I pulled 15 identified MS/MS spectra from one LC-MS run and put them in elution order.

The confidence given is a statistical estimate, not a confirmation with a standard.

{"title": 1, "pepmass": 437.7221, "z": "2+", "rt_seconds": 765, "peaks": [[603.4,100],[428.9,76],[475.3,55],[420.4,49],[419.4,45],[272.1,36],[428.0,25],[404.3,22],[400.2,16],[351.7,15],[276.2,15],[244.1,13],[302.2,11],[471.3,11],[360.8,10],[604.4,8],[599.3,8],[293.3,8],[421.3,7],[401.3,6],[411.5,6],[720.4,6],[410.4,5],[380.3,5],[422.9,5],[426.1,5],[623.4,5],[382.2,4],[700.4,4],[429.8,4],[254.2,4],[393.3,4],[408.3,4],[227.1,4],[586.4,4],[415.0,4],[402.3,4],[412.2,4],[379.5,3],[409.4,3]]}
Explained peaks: 244.1 a3, 254.2 b3-H2O, 272.1 b3, 276.2 y2, 302.2 y5++, 351.7 y6++, 380.3 y7++, 382.2 b4-H2O, 400.2 b4, 401.3 b4 iso1, 404.3 y3, 428.9 precursor-H2O++, 471.3 b5, 475.3 y4, 586.4 y5-NH3, 599.3 b6, 603.4 y5, 604.4 y5 iso1, 700.4 b7
Peptide call: DGVQAQTR
Confidence: 0.99
Modified residues: none
Molecular formula: C34H59N13O14
Precursor mass error: -0.9 ppm
Intensity explained: 66%
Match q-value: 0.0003

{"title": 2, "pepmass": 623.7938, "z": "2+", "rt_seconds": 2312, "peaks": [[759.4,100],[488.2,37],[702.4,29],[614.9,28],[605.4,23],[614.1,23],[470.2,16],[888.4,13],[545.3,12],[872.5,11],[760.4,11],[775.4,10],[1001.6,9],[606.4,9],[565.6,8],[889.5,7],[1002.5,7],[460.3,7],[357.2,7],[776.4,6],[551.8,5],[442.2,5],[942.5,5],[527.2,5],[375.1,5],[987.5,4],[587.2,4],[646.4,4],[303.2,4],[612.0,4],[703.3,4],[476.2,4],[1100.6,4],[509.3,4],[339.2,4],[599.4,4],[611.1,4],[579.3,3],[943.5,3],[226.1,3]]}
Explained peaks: 357.2 b4-H2O, 375.1 b4, 460.3 a5, 470.2 b5-H2O, 476.2 y4, 488.2 b5, 527.2 b6-H2O, 545.3 b6, 551.8 y10++, 587.2 y5-H2O, 605.4 y5, 606.4 y5 iso1, 614.9 precursor-H2O++, 702.4 y6, 703.3 y6 iso1, 759.4 y7, 760.4 y7 iso1, 872.5 y8
Peptide call: GSDDLGPEDTLK
Confidence: 0.99
Modified residues: none
Molecular formula: C51H83N13O23
Precursor mass error: +0.5 ppm
Intensity explained: 70%
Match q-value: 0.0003

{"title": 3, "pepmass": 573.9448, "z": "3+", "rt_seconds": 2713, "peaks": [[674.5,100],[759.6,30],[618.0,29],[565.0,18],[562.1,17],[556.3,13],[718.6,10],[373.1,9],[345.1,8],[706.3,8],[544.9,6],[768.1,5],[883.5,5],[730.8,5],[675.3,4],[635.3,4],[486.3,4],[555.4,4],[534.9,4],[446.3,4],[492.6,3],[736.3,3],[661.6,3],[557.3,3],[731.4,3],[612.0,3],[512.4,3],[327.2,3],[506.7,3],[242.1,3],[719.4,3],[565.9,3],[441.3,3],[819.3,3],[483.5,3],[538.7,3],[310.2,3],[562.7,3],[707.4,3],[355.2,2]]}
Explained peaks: 242.1 b3-H2O, 345.1 y9+++ or a4, 355.2 b4-H2O, 373.1 b4, 486.3 b5, 618.0 y11++, 674.5 y12++, 759.6 y14++
Peptide call: DSGILSDNDRESLGNK
Confidence: 0.90
Modified residues: none
Molecular formula: C68H114N22O30
Precursor mass error: +3.2 ppm
Intensity explained: 54%
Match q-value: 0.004

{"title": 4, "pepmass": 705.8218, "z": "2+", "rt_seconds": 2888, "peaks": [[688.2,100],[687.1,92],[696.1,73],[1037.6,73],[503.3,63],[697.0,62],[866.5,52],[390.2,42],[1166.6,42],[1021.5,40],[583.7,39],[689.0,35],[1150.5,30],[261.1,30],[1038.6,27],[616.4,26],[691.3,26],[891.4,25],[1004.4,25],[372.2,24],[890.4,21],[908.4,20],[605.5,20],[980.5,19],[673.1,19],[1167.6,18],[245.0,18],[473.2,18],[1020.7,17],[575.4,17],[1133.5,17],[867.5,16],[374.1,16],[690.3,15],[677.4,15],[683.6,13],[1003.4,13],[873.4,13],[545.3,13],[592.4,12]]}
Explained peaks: 245.0 b2, 261.1 y2, 372.2 y3-H2O, 374.1 b3, 390.2 y3, 503.3 y4, 545.3 b5, 583.7 y10++, 616.4 y5, 690.3 b6-H2O, 691.3 b6-NH3, 866.5 y7, 867.5 y7 iso1, 890.4 b8-H2O, 891.4 b8-NH3, 908.4 b8, 980.5 y8, 1003.4 b9-H2O, 1004.4 b9-NH3, 1021.5 b9, 1037.6 y9, 1038.6 y9 iso1, 1133.5 b10-NH3, 1150.5 b10, 1166.6 y10, 1167.6 y10 iso1
Peptide call: DEEGNYSLLENK
Confidence: 0.99
Modified residues: none
Molecular formula: C59H91N15O25
Precursor mass error: -1.4 ppm
Intensity explained: 60%
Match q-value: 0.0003

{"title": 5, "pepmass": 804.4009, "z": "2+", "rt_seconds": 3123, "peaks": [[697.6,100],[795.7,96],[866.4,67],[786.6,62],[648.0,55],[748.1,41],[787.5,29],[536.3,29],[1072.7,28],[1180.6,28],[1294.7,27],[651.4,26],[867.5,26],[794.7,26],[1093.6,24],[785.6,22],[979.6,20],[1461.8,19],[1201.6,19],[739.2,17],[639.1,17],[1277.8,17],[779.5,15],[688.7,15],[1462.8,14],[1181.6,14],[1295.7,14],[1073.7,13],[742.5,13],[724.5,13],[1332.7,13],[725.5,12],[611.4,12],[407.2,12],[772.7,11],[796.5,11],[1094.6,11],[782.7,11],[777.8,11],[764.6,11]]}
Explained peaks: 407.2 y3, 536.3 y4, 611.4 b6-H2O, 648.0 y11++, 651.4 y5, 697.6 y12++, 724.5 b7-H2O, 742.5 b7, 748.1 y13++, 779.5 y6, 795.7 precursor-H2O++, 866.4 y7, 867.5 y7 iso1, 979.6 y8, 1072.7 b10, 1073.7 b10 iso1, 1093.6 y9, 1094.6 y9 iso1, 1180.6 y10, 1181.6 y10 iso1, 1201.6 b11, 1294.7 y11, 1295.7 y11 iso1, 1332.7 b12, 1461.8 b13, 1462.8 b13 iso1
Peptide call: LTVNSNISKDEMEK
Confidence: 0.99
Modified residues: none
Molecular formula: C66H114N18O26S
Precursor mass error: +0.0 ppm
Intensity explained: 73%
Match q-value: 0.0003

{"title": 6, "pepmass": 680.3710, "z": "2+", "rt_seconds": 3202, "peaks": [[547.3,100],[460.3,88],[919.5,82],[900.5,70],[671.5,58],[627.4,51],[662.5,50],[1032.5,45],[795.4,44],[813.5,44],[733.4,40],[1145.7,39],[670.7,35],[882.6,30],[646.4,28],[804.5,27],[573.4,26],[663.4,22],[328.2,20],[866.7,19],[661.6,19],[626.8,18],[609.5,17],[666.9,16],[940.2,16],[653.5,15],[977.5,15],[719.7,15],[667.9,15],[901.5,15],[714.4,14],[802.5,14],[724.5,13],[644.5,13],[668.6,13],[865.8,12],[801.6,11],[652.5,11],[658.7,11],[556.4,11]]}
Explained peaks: 328.2 b3, 460.3 y4, 547.3 y5, 556.4 b5, 573.4 y11++, 609.5 b6-H2O, 627.4 b6, 646.4 y6, 671.5 precursor-H2O++, 714.4 b7, 733.4 y7, 804.5 y8, 813.5 b8, 882.6 b9-H2O, 900.5 b9, 901.5 b9 iso1, 919.5 y9, 1032.5 y10, 1145.7 y11
Peptide call: TLLLDASVSPDTK
Confidence: 0.99
Modified residues: none
Molecular formula: C59H102N14O22
Precursor mass error: -1.4 ppm
Intensity explained: 67%
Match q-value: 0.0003

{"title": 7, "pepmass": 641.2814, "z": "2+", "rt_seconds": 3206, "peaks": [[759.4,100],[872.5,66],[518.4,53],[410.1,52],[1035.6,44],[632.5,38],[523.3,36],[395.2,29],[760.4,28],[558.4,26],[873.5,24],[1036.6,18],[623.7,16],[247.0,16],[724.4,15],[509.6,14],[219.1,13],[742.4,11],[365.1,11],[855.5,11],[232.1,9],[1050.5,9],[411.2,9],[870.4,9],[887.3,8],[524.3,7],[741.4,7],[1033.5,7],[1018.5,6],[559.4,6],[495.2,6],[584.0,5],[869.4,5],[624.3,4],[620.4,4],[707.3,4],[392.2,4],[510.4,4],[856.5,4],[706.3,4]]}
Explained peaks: 219.1 a2, 232.1 y2, 247.0 b2, 392.2 b3-H2O, 395.2 y3, 410.1 b3, 411.2 b3 iso1, 495.2 a4, 518.4 y8++, 523.3 b4, 524.3 b4 iso1, 558.4 y4, 559.4 y4 iso1, 584.0 y9++, 620.4 b5-NH3, 632.5 precursor-H2O++, 706.3 b6-H2O, 707.3 b6-NH3, 724.4 b6, 741.4 y6-H2O, 742.4 y6-NH3, 759.4 y6, 760.4 y6 iso1, 855.5 y7-NH3, 856.5 y7-NH3 iso1, 869.4 b7-H2O, 870.4 b7-NH3, 872.5 y7, 873.5 y7 iso1, 887.3 b7, 1018.5 y8-NH3, 1033.5 b8-NH3, 1035.6 y8, 1036.6 y8 iso1, 1050.5 b8
Peptide call: DMYLNSYYGR
Confidence: 0.99
Modified residues: none
Molecular formula: C57H80N14O18S
Precursor mass error: -1.0 ppm
Intensity explained: 93%
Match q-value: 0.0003

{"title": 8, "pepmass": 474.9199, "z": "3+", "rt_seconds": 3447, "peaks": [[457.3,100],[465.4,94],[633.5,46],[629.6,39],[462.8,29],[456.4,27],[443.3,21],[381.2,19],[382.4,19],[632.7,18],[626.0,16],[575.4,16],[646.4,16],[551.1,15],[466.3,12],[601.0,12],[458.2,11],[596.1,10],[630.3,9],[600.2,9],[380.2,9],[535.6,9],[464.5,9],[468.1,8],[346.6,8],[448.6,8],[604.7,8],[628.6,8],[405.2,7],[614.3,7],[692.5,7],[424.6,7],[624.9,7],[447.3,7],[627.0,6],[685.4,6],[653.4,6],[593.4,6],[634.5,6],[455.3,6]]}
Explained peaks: 405.2 y7++, 575.4 y5, 614.3 b6, 646.4 y6
Peptide call: VDQALSYASEVIK
Confidence: 0.90
Modified residues: none
Molecular formula: C63H103N15O22
Precursor mass error: -1.6 ppm
Intensity explained: 7%
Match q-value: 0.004

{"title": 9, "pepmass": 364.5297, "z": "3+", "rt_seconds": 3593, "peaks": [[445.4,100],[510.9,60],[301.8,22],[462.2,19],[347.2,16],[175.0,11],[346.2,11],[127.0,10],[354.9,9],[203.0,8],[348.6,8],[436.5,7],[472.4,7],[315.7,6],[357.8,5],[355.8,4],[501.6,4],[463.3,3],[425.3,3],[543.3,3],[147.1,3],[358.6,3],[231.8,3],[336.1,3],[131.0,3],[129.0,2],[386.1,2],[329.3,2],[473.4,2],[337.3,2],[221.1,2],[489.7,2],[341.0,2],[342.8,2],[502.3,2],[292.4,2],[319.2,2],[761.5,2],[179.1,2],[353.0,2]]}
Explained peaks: 129.0 y1-H2O, 147.1 y1, 175.0 a2, 203.0 b2, 231.8 y4++, 315.7 b6++, 329.3 y3-H2O, 347.2 y3, 445.4 y8++, 462.2 y4, 463.3 y4 iso1, 510.9 y9++
Peptide call: AMKEGLDSLK
Confidence: 0.99
Modified residues: none
Molecular formula: C46H82N12O16S
Precursor mass error: -1.8 ppm
Intensity explained: 65%
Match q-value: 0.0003

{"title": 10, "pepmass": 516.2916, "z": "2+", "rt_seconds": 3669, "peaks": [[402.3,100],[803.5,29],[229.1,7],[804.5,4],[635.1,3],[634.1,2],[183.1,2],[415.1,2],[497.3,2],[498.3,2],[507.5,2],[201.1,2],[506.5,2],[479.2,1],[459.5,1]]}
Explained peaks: 229.1 b2, 402.3 y7++, 635.1 y5, 803.5 y7, 804.5 y7 iso1
Peptide call: LDPAIDFIK
Confidence: 0.90
Modified residues: none
Molecular formula: C49H78N10O14
Precursor mass error: -1.2 ppm
Intensity explained: 89%
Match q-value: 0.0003

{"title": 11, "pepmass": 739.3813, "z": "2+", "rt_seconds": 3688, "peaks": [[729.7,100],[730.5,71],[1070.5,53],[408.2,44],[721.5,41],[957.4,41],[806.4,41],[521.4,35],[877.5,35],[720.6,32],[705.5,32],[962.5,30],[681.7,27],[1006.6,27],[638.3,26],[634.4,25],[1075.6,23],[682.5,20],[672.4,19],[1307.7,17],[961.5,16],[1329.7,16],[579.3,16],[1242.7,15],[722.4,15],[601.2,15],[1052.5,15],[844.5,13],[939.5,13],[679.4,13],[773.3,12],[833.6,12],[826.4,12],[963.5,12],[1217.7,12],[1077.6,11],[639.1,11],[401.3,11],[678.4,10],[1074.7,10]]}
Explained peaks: 401.3 b4, 408.2 y3, 521.4 y4, 601.2 b6, 634.4 y5, 672.4 b7, 705.5 y6, 773.3 b8, 806.4 y7, 826.4 b9-H2O, 844.5 b9, 877.5 y8, 939.5 b10-H2O, 957.4 b10, 1006.6 y9, 1052.5 b11-H2O, 1070.5 b11, 1077.6 y10, 1217.7 b12, 1307.7 y12
Peptide call: AVDDAEATALIFNK
Confidence: 0.99
Modified residues: none
Molecular formula: C65H104N16O23
Precursor mass error: +1.4 ppm
Intensity explained: 48%
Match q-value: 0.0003

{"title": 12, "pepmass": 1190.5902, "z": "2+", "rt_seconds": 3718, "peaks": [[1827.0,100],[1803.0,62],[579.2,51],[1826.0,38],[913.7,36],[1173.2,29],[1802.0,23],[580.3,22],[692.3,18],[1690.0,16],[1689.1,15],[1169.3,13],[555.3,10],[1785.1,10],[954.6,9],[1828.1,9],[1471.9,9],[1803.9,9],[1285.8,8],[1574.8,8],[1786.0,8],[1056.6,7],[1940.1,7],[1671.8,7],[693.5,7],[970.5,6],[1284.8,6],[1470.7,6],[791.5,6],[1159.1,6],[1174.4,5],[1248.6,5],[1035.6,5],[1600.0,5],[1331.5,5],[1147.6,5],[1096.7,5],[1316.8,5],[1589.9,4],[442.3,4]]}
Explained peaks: 442.3 b4, 555.3 b5, 579.2 y5, 580.3 y5 iso1, 692.3 y6, 693.5 y6 iso1, 791.5 y7, 913.7 y16++, 954.6 y8, 1096.7 b10, 1284.8 y11, 1470.7 y13, 1589.9 b14, 1600.0 y14, 1671.8 b15-NH3, 1689.1 b15, 1690.0 b15 iso1, 1785.1 b16-NH3, 1786.0 b16-NH3 iso1, 1802.0 b16, 1826.0 y16
Peptide call: EVNVIPEEGETQTYVIPYGSR
Confidence: 0.90
Modified residues: none
Molecular formula: C105H162N26O37
Precursor mass error: +2.7 ppm
Intensity explained: 50%
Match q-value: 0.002

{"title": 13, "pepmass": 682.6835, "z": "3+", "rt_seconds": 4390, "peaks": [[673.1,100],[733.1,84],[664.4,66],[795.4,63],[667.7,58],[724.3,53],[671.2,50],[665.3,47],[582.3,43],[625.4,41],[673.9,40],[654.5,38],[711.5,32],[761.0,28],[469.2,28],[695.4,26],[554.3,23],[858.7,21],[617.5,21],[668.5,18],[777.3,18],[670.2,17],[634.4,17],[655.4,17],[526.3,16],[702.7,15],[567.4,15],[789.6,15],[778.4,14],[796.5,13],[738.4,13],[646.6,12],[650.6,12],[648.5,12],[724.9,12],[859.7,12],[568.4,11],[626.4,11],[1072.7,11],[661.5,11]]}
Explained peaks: 469.2 b4, 526.3 y4, 582.3 b5, 617.5 b11-H2O++, 625.4 y5, 695.4 b6, 711.5 b13++, 733.1 y13++, 738.4 y6, 761.0 b14++, 789.6 y14++, 795.4 y7, 796.5 y7 iso1
Peptide call: [-17.0265]-QIEDIIKENGQGLVESYK
Confidence: 0.90
Modified residues: cyclisation to pyroglutamate on the N-terminus
Molecular formula: C90H144N22O32
Precursor mass error: -1.5 ppm
Intensity explained: 37%
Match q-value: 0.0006

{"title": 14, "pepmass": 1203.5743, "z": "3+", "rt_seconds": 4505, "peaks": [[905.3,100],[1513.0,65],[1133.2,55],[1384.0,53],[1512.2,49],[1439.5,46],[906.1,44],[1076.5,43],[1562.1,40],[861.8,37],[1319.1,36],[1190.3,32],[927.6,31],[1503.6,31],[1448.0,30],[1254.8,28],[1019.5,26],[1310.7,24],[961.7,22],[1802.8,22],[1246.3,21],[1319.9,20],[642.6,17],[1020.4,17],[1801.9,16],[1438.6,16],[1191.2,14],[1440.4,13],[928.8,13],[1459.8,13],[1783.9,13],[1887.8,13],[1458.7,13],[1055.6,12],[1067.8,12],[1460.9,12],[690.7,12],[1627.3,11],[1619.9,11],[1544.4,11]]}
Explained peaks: 642.6 y11++, 861.8 y15++, 905.3 y16++, 927.6 y8, 928.8 y8 iso1, 961.7 y17++, 1019.5 y18++, 1055.6 y9, 1076.5 y19++, 1319.1 y23++, 1439.5 b25++, 1458.7 b12, 1459.8 b12 iso1, 1512.2 y26++, 1887.8 b16
Peptide call: DNEEVEQEEENLNDISPDIILDKPVENNQVK
Confidence: 0.90
Modified residues: none
Molecular formula: C151H242N40O62
Precursor mass error: -0.1 ppm
Intensity explained: 43%
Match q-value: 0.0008

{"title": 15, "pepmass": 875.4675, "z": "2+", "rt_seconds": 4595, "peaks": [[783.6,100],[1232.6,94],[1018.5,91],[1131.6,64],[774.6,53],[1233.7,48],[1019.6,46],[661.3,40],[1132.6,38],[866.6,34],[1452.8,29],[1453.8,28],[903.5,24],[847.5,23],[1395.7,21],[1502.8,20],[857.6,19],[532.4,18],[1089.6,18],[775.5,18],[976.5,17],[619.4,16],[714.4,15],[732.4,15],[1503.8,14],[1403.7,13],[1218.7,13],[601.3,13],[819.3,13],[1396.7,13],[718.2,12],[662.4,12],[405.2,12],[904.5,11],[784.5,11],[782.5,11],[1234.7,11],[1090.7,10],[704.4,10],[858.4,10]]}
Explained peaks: 532.4 y5, 601.3 b6-H2O, 619.4 b6, 661.3 y6, 662.4 y6 iso1, 704.4 a7, 714.4 b7-H2O, 732.4 b7, 774.6 y7, 775.5 y7 iso1, 783.6 y14++, 847.5 b8, 866.6 precursor-H2O++, 903.5 y8, 904.5 y8 iso1, 976.5 b9, 1018.5 y9, 1019.6 y9 iso1, 1089.6 b10, 1090.7 b10 iso1, 1131.6 y10, 1132.6 y10 iso1, 1218.7 b11, 1232.6 y11, 1233.7 y11 iso1, 1395.7 y12, 1396.7 y12 iso1, 1403.7 b13, 1452.8 y13, 1453.8 y13 iso1, 1502.8 b14, 1503.8 b14 iso1
Peptide call: IALGYTLDEIENAVTK
Confidence: 0.99
Modified residues: none
Molecular formula: C78H128N18O27
Precursor mass error: +0.5 ppm
Intensity explained: 91%
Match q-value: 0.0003

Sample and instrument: Derived from Clostridioides difficile 630. Cytosolic protein from sonicated cells, 14N sample mixed 1:1 with 15N heavy standard, SDS-PAGE with 10 gel slices, in-gel trypsin digestion, iRT peptides; nanoLC C18 80 min gradient, LTQ Orbitrap Velos Pro, top-20 DDA. Conditions of this sample: strain: 630Δerm; material: cells; extract: cytosolic protein fraction; medium: brain heart infusion (BHI) complex medium; time: late exponential phase; internal standard: 15N-labelled cells grown on 15N-CDCM. The sample was digested using trypsin. MS2 spectra: CID, acquired on LTQ Orbitrap Velos. Low-resolution MS/MS; allow 0.5 m/z on fragment masses.